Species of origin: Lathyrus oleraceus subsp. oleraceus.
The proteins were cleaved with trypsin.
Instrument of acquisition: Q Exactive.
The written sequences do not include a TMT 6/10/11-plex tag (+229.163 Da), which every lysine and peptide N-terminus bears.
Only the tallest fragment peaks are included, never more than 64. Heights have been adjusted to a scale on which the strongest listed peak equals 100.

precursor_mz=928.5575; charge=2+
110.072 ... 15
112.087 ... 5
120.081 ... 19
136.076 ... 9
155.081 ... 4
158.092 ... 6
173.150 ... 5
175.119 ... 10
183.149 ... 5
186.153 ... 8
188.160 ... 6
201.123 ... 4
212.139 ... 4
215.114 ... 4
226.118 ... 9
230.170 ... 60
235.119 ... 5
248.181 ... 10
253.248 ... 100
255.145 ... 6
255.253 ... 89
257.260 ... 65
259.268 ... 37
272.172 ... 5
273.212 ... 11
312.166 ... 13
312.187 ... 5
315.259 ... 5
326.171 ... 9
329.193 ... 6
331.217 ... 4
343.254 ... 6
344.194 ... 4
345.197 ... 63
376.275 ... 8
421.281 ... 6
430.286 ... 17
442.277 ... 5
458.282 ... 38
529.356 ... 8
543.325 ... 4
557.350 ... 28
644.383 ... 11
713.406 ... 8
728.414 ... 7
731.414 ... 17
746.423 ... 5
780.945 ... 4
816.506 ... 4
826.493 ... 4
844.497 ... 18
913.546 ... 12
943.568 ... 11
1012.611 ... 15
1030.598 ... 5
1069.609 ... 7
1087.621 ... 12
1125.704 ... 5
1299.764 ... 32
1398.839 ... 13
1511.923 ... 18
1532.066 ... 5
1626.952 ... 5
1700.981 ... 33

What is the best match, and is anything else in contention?
DLVSSLVSGLLTIGPR
Chance of being right: 99%
Also possible: -

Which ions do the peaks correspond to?
m/z 112.087: imm. R-NH3
m/z 155.081: int(GP)
m/z 158.092: y1-NH3
m/z 175.119: y1
m/z 201.123: int(SL)
m/z 230.170: cleaved tag
m/z 255.145: y2-NH3
m/z 272.172: y2
m/z 312.166: y3-NH3
m/z 329.193: y3
m/z 345.197: b1
m/z 430.286: a2
m/z 442.277: y4
m/z 458.282: b2
m/z 529.356: a3
m/z 543.325: y5
m/z 557.350: b3
m/z 644.383: b4
m/z 713.406: b5-H2O
m/z 731.414: b5
m/z 816.506: a6
m/z 826.493: b6-H2O
m/z 844.497: b6
m/z 913.546: y9
m/z 943.568: b7
m/z 1012.611: y10
m/z 1030.598: b8
m/z 1069.609: b9-H2O
m/z 1087.621: b9
m/z 1125.704: y11
m/z 1299.764: y13
m/z 1398.839: y14
m/z 1511.923: y15

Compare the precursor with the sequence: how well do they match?
The expected m/z is 928.5564, making the error +1.2 ppm.

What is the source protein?
ATP citrate synthase (KIW84_014433, A0A9D5BMQ5, Pisum sativum), residues 432 to 447.